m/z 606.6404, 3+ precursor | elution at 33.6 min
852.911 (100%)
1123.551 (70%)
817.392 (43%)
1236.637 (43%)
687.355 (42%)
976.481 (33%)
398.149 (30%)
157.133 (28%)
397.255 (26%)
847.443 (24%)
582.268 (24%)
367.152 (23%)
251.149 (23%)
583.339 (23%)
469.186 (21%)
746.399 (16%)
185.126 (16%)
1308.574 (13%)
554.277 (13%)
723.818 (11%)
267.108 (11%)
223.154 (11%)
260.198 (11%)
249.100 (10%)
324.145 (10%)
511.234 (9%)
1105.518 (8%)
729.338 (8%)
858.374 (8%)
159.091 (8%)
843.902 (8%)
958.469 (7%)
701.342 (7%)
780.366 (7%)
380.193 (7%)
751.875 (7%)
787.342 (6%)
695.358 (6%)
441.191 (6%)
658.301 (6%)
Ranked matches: {"IAMEHLFETYWHLK": 0.99}
Modifications: none; Theoretical neutral mass: 1816.8971 Da; Matched intensity: 85%; Bonds covered: 12 of 13; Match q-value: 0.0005; Observed mass: 1816.899 Da
Peak annotations:
  157.133 a2
  159.091 imm. W
  185.126 b2
  223.154 internal HL-CO
  251.149 internal HL
  260.198 y2
  267.108 internal EH
  324.145 internal WH
  380.193 internal EHL
  397.255 y3
  398.149 internal MEH
  469.186 internal AMEH
  511.234 internal MEHL
  554.277 a5
  582.268 b5
  583.339 y4
  687.355 y10²⁺
  695.358 b6
  746.399 y5
  751.875 y11²⁺
  817.392 y12²⁺
  843.902 y13-H2O²⁺
  847.443 y6
  852.911 y13²⁺
  958.469 y7-H2O
  976.481 y7
  1123.551 y8
  1236.637 y9

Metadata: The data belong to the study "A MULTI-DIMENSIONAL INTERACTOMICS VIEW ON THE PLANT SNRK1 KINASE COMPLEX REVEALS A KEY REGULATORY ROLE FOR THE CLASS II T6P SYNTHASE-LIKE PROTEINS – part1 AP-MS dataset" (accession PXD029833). Sample origin: Arabidopsis thaliana. The protein sample was treated with trypsin for digestion.